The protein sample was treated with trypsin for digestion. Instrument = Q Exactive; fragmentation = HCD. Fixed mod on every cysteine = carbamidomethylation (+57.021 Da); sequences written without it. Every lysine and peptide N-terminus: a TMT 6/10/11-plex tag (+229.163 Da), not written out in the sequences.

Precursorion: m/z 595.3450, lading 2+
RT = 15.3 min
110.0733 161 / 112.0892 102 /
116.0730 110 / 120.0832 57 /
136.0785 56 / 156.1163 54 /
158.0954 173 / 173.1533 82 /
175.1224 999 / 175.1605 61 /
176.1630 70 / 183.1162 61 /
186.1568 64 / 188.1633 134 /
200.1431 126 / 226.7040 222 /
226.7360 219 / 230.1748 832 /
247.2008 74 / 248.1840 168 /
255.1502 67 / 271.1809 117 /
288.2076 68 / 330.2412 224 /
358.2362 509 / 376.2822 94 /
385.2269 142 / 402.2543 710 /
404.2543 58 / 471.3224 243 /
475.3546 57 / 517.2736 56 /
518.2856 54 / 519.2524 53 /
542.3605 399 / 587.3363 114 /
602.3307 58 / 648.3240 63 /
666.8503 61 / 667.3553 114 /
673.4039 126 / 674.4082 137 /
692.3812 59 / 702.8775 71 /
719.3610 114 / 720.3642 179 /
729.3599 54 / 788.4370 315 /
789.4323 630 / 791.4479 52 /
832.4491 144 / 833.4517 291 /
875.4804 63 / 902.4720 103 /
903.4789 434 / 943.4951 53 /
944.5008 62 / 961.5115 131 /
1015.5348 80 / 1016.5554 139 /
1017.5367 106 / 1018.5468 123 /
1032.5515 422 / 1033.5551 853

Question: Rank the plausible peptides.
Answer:
- QLAMDNIR (99%)

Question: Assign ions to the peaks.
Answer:
ion	m/z
y1	175.1224
y2	288.2076
y3	402.2543
y5	648.3240
y6	719.3610
y7	832.4491
b1	358.2362
b2	471.3224
b3	542.3605
b4	673.4039
b5	788.4370
b6	902.4720
y1-NH3	158.0954
y2-NH3	271.1809
y3-NH3	385.2269
a1	330.2412
imm(R-NH3)	112.0892
intact tag	230.1748

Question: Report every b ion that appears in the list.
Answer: b1, b2, b3, b4, b5 and b6.